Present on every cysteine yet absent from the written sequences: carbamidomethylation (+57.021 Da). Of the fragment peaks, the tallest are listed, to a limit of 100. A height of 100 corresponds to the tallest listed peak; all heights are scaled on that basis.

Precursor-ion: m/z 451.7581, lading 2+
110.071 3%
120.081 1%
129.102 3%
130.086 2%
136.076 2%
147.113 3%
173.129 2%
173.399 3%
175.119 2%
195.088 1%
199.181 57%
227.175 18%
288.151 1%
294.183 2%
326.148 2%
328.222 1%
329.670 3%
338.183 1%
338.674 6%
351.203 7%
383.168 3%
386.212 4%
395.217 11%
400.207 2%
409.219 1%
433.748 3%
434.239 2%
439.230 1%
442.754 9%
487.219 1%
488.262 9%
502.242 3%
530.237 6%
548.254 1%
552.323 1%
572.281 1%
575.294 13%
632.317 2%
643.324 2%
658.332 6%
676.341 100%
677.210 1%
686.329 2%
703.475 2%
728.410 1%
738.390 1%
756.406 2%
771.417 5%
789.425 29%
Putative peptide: LLTSHGFK (0.99)
Mods: none
Elemental formula: C42H67N11O11
Calculated monoisotopic mass: 901.5022 Da
Matched intensity: 89%
Bonds covered: 7 of 7
Order not shown by the fragments: none
Ion assignments:
immonium H 110.071
immonium F 120.081
y1-H2O 129.102
y1-NH3 130.086
y1 147.113
HG internal 195.088
a2 199.181
b2 227.175
y5 2+ 288.151
y2 294.183
TSH internal 326.148
b3 328.222
y6-H2O 2+ 329.670
y6 2+ 338.674
y3 351.203
TSHG internal 383.168
y7-H2O 2+ 386.212
y7 2+ 395.217
LTSH internal 439.230
precursor-H2O 2+ 442.754
y4 488.262
y5 575.294
y6-H2O 658.332
y6 676.341
a7 728.410
b7-H2O 738.390
b7 756.406
y7-H2O 771.417
y7 789.425

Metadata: Sample source (organism): Ferrimicrobium acidiphilum DSM 19497. Conditions of this sample: run type: fraction series; strain: DSM 19497; material: cells; fraction: basic reverse phase fraction 11. The proteins underwent trypsin digestion. Instrument = Orbitrap Fusion; fragmentation = HCD.